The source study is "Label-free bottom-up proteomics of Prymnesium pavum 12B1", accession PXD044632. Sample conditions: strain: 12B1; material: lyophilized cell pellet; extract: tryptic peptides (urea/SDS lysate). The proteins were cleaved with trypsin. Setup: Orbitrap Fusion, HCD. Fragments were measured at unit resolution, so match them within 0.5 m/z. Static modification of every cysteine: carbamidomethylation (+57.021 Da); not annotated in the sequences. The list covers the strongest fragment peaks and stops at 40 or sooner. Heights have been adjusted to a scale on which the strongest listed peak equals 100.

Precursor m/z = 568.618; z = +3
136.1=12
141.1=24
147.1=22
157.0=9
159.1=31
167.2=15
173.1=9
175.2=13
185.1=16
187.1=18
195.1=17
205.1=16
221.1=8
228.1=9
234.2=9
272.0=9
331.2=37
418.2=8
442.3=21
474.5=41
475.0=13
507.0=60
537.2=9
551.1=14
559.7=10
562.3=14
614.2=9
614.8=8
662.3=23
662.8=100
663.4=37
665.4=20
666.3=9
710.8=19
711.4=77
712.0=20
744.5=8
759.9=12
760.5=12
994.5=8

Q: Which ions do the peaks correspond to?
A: y12^2 662.8, b10^2 or y14^3 507.0, y13^3 474.5, y3 331.2, W immonium 159.1, y1 147.1, y13^2 710.8, b2 187.1, y11^2 614.2, y2 234.2, y4 418.2

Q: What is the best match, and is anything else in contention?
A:
1) ADPPPPRPNAWSSPSK	near certain

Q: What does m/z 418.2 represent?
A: The m/z 418.2 peak is y4, meaning the last 4 residues (SPSK), charge 1+.

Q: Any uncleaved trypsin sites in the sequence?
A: No site was missed.

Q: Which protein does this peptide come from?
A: PDZ domain-containing protein (AB1Y20_008294, A0AB34ITX8), residues 209 to 224.

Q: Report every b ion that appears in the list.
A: b2.